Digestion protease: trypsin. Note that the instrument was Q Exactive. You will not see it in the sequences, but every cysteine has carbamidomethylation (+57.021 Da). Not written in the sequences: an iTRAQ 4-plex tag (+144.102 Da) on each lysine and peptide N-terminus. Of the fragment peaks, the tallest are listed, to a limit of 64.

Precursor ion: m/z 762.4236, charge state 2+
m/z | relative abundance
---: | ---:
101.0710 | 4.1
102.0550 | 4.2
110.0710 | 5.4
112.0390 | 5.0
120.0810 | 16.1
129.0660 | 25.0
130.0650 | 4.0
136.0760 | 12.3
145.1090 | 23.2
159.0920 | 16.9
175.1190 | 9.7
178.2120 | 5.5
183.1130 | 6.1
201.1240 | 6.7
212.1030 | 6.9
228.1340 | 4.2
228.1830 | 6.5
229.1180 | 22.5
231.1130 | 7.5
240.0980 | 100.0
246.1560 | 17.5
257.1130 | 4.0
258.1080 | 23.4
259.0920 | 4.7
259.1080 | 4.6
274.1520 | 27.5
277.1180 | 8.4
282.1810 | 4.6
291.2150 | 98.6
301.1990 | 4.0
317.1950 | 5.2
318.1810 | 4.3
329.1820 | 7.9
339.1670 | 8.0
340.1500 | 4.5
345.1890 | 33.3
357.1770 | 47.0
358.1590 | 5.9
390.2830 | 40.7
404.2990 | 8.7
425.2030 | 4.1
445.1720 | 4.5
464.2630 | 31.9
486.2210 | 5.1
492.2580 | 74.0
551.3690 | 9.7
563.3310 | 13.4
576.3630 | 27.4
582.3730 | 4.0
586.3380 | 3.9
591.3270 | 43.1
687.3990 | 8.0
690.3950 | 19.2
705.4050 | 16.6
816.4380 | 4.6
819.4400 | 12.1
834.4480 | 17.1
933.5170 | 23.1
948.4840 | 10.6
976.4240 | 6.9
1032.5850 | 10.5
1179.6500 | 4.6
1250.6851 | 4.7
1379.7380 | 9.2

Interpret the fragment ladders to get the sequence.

The neutral mass is 1522.833 Da for the 2+ precursor at m/z 762.4236.

y series (read from the C-terminus; start 19.018, water plus a proton):
y1 291.2150: +272.1972 = K(+144.10)
y2 390.2830: +99.0680 = V
y3 576.3630: +186.0800 = W
y4 705.4050: +129.0420 = E
y5 834.4480: +129.0430 = E
y6 933.5170: +99.0690 = V
y7 1032.5850: +99.0680 = V
y8 1179.6500: +147.0650 = F
y9 1250.6851: +71.0351 = A
Step from the last y ion to MH+: 273.15 = E with the terminal +144.10

b-ion ladder, read starting at the N-terminus, from a single proton (1.007):
b1 274.1520: +273.1447 = E with the terminal +144.10
b2 345.1890: +71.0370 = A
b3 492.2580: +147.0690 = F
b4 591.3270: +99.0690 = V
b5 690.3950: +99.0680 = V
b6 819.4400: +129.0450 = E
b7 948.4840: +129.0440 = E
Between the last b ion and the whole peptide (MH+ - H2O): 557.35 = an open gap

EAFVVEEWVK is the matched peptide, and its calculated mass is 1522.828 Da.

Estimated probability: 99%
Fragment ions: {"102.0550": "immonium E", "120.0810": "immonium F", "145.1090": "whole tag", "159.0920": "immonium W", "201.1240": "int. VE-28", "229.1180": "int. VE", "246.1560": "a1", "259.0920": "int. EE", "274.1520": "b1", "291.2150": "y1", "317.1950": "a2", "318.1810": "int. AFV", "340.1500": "int. VEE-18", "345.1890": "b2", "358.1590": "int. VEE", "390.2830": "y2", "445.1720": "int. EEW", "464.2630": "a3", "492.2580": "b3", "563.3310": "a4", "576.3630": "y3", "591.3270": "b4", "687.3990": "y4-18", "690.3950": "b5", "705.4050": "y4", "816.4380": "y5-18", "819.4400": "b6", "834.4480": "y5", "933.5170": "y6", "948.4840": "b7", "1032.5850": "y7", "1179.6500": "y8", "1250.6851": "y9"}